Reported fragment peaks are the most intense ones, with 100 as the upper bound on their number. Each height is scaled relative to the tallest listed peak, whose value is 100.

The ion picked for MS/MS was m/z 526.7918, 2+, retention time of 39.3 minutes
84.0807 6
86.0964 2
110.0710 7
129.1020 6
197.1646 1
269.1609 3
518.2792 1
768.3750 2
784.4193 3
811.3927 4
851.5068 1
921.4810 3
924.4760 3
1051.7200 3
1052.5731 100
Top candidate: KLEQIDGHI
ID confidence: toss-up
Close rivals: KLAQDDLHI [long shot]; KINEGLEHL [long shot]
Different peptides fit this precursor.
Precursor neutral mass: 1051.569 Da
Peak assignments (best match):
1052.5731  p
110.0710  imm H
84.0807  imm K-NH3
811.3927  y(7)
921.4810  b(8)
269.1609  y(2)
784.4193  b(7)
924.4760  y(8)
86.0964  imm L/I
518.2792  p-NH3++

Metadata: Sample organism: Homo sapiens. Conditions of this sample: run type: fraction series; strain: SK-N-MC expressing HLA-A*02:01; material: cells; health: Ewing sarcoma; treatment: untreated; extract: HLA class I peptides (bb7.2 immunoprecipitation); fraction: 7. Undigested sample; no protease applied. Acquisition was done on Orbitrap Fusion.